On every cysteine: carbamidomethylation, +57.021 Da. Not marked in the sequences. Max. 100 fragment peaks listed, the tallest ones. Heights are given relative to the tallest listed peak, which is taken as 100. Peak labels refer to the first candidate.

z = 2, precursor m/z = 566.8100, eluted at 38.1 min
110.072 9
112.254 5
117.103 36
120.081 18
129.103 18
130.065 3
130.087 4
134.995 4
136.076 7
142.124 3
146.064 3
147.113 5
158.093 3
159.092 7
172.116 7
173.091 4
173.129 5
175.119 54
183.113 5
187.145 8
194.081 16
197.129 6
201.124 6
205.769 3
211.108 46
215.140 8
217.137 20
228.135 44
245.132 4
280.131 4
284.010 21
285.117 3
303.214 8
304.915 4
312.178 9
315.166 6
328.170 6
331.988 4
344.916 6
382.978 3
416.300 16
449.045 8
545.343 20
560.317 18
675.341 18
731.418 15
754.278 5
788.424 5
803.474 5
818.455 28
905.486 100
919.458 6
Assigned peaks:
y1 +R	175.119
y2 +K	303.214
y3 +L	416.300
y4 +E	545.343
y5 +W	731.418
y6 +S	818.455
y7 +S	905.486
b2 +VQ	228.135
b3 +S	315.166
y1-NH3	158.093
b2-NH3	211.108
imm W	159.092
Matches:
#1 VQSSWELKR: 99%
Mods: none | Precursor mass error: +1.6 ppm | Matched intensity: 51% | Protein: DNA polymerase epsilon catalytic subunit A (POLE, Q07864) | Protein positions: 1587-1595

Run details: Sample organism: Homo sapiens. The data were collected using HCD fragmentation.